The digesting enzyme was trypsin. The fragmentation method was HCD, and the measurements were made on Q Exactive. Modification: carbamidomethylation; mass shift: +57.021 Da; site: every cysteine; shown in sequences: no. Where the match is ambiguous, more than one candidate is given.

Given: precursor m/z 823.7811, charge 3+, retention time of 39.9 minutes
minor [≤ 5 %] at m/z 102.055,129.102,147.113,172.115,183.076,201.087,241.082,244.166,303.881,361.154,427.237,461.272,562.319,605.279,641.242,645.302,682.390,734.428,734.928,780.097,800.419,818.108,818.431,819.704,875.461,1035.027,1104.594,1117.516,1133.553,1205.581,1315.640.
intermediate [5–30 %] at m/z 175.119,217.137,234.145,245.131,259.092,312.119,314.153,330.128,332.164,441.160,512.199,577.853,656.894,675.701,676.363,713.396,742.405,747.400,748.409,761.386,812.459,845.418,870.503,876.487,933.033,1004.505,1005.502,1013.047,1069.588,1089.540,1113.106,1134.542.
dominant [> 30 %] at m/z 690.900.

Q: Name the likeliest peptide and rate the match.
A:
1. MISLCLQKDPEKRPTAAELLR (99%)

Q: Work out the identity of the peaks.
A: y12 2+ 690.90, b9 1089.54, y17 2+ 1013.05, y19 2+ 1113.11, a2 217.14, y10 2+ 577.85, y19 3+ 742.41, y16 2+ 933.03, y15 2+ 876.49, y13 2+ 748.41, y14 2+ 812.46, b2 245.13, b3 332.16, y8 870.50, b3-H2O 314.15, y18 2+ 1069.59, y18 3+ 713.40, y1 175.12, y20 3+ 780.10, prec-NH3 3+ 818.11, int AE-H2O 183.08, y19-NH3 2+ 1104.59, int AE 201.09, imm(E) 102.06, b11 1315.64, b4-H2O 427.24, y12-NH3 2+ 682.39, int SLC 361.15, b5 605.28, b18 2+ 1035.03, b13 2+ 800.42